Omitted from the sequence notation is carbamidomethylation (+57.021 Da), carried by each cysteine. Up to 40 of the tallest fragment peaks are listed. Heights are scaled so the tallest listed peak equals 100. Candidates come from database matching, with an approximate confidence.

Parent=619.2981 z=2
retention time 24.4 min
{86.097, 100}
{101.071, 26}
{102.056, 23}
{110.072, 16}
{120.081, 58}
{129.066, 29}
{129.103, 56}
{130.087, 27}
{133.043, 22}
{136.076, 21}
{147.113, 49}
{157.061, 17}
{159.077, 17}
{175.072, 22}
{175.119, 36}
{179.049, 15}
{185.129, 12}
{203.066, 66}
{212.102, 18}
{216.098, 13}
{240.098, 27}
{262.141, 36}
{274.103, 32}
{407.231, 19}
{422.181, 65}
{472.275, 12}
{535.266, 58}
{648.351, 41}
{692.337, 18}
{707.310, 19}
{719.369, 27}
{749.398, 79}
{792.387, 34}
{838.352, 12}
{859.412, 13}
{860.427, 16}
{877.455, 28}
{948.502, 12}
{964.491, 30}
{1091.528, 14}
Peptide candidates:
1. SDASQTLISCR (secure, 99%)
Modifications: only the fixed ones
Molecular formula: C48H84N16O20S
Matched intensity: 53%
Assignments:
{86.097, 100} "immonium L/I"
{101.071, 26} "immonium Q"
{102.056, 23} "unassigned"
{110.072, 16} "unassigned"
{120.081, 58} "unassigned"
{129.066, 29} "unassigned"
{129.103, 56} "unassigned"
{130.087, 27} "unassigned"
{133.043, 22} "immonium C(cam)"
{136.076, 21} "unassigned"
{147.113, 49} "unassigned"
{157.061, 17} "unassigned"
{159.077, 17} "int AS"
{175.072, 22} "a2"
{175.119, 36} "y1"
{179.049, 15} "unassigned"
{185.129, 12} "unassigned"
{203.066, 66} "b2"
{212.102, 18} "unassigned"
{216.098, 13} "int SQ"
{240.098, 27} "unassigned"
{262.141, 36} "unassigned"
{274.103, 32} "b3"
{407.231, 19} "unassigned"
{422.181, 65} "y3"
{472.275, 12} "unassigned"
{535.266, 58} "y4"
{648.351, 41} "y5"
{692.337, 18} "unassigned"
{707.310, 19} "unassigned"
{719.369, 27} "unassigned"
{749.398, 79} "y6"
{792.387, 34} "unassigned"
{838.352, 12} "unassigned"
{859.412, 13} "unassigned"
{860.427, 16} "y7-17"
{877.455, 28} "y7"
{948.502, 12} "unassigned"
{964.491, 30} "y8"
{1091.528, 14} "unassigned"

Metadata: Proteins were cut into peptides with trypsin. Frag. method: HCD.